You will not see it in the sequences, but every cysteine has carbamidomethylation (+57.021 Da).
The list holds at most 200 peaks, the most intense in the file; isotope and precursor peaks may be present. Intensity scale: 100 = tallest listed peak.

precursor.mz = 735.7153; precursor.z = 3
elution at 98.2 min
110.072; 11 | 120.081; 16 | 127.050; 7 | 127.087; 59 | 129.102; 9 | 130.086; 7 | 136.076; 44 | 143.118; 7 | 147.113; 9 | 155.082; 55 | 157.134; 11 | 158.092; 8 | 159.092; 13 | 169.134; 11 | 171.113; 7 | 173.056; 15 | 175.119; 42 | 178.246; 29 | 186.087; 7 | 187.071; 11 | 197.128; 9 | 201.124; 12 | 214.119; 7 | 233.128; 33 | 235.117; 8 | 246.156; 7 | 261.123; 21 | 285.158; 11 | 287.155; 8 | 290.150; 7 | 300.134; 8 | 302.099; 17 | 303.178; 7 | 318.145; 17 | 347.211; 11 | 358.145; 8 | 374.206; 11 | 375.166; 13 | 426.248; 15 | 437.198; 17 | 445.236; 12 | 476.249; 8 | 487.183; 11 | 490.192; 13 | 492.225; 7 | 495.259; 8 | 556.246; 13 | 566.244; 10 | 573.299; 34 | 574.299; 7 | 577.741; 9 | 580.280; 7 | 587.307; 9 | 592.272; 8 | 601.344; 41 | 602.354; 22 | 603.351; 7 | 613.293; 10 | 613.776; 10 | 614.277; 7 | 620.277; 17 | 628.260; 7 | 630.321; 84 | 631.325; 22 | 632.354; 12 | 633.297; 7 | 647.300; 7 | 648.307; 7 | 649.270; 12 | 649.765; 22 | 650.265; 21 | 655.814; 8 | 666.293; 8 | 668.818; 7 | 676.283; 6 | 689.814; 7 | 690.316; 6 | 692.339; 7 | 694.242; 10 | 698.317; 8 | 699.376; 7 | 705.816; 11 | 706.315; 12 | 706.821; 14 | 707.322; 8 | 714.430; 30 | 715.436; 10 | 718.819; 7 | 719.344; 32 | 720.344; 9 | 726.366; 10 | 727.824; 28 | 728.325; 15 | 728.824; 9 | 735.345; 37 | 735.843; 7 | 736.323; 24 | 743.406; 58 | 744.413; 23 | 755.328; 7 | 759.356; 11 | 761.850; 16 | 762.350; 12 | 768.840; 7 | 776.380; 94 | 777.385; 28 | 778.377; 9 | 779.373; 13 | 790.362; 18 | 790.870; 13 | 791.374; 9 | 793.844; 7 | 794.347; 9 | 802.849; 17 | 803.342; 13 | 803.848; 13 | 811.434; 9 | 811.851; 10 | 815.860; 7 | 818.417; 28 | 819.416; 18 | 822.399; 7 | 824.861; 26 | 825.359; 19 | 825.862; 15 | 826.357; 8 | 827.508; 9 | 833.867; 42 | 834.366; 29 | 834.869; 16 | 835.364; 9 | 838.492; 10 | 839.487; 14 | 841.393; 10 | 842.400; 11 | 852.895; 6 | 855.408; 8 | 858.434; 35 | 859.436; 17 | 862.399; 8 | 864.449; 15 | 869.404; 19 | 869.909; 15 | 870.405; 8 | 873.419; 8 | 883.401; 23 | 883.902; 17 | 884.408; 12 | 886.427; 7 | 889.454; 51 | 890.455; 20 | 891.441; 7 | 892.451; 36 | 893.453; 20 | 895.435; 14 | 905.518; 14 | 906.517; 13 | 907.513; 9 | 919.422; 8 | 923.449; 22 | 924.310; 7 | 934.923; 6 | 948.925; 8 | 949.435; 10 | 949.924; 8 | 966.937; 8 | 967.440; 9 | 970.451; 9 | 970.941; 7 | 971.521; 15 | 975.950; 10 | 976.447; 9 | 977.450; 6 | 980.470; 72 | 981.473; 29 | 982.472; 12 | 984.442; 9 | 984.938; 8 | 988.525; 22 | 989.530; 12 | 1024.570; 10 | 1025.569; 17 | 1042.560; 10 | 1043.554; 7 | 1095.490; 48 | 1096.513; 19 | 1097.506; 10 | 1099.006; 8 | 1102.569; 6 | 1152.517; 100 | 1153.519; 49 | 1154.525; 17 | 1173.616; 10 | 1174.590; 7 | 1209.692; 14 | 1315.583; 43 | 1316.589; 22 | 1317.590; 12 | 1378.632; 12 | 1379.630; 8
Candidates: {"RPPEPDSLPMEEIIGQLQR": "90%"}
Molecular formula: C95H157N27O31S
Calculated monoisotopic mass: 2204.1260 Da
Intensity explained: 9%
Precursor neutral mass: 2204.124 Da
Peaks accounted for:
158.09 y1-NH3
175.12 y1
303.18 y2
495.26 b9^2
601.34 y5
689.81 b12^2
690.32 b12^2 isotope
692.34 b6
714.43 y6
715.44 y6 isotope
779.37 b7
822.40 b15-H2O^2
827.51 y7
886.43 b16-H2O^2
892.45 b8
893.45 b8 isotope
895.44 b16^2
1378.63 b12
1379.63 b12 isotope

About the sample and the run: Source species: Moorella thermoacetica ATCC 39073. Experimental condition: strain: ATCC 39073. Proteins were proteolysed with trypsin. Setup: Orbitrap Fusion Lumos, HCD.